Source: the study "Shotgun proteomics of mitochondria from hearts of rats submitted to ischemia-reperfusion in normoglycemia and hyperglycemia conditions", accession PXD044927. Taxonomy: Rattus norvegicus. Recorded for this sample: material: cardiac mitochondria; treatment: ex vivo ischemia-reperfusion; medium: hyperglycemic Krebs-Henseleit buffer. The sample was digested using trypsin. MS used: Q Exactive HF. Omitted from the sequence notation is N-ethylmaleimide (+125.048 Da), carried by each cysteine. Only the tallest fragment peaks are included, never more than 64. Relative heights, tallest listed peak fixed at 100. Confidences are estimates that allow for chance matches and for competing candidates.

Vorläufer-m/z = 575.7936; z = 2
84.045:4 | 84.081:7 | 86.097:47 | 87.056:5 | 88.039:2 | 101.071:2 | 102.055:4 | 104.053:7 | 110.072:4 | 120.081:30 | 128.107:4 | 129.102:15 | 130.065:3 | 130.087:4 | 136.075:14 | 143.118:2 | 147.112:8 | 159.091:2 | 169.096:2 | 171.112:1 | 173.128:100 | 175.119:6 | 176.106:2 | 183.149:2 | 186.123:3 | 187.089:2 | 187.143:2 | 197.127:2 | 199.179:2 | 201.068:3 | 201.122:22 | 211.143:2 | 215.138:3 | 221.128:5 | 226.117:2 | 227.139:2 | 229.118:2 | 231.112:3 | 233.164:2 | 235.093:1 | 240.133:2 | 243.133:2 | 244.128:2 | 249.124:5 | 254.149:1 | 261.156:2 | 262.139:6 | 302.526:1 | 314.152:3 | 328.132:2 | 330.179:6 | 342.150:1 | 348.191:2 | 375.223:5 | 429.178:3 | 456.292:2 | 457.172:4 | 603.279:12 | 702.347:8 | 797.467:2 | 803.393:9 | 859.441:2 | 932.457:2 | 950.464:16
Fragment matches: 147.112 y1, 262.139 y2, 375.223 y3, 603.279 y4, 702.347 y5, 803.393 y6, 950.464 y7, 201.122 b2, 348.191 b3, 129.102 y1-H2O, 130.087 y1-NH3, 244.128 y2-H2O, 932.457 y7-H2O, 330.179 b3-H2O, 173.128 a2, 221.128 int. FT-CO, 229.118 int. LD, 231.112 int. FT-H2O, 249.124 int. FT, 314.152 int. CL-CO, 328.132 int. VC, 342.150 int. CL, 429.178 int. TVC, 457.172 int. CLD, 84.081 imm K-NH3, 86.097 imm L/I, 88.039 imm D, 120.081 imm F
Best hit: SIFTVCLDK - very strong, 99%
Mods: only the fixed ones | Elemental formula: C52H83N11O16S | Theoretical neutral mass: 1149.5740 Da | Precursor mass error: -1.2 ppm | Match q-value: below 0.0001 | Protein match: Carnitine O-acetyltransferase (Crat, Q704S8) | Position in protein: 282-290 | Organism: Rattus norvegicus | Measured neutral mass: 1149.573 Da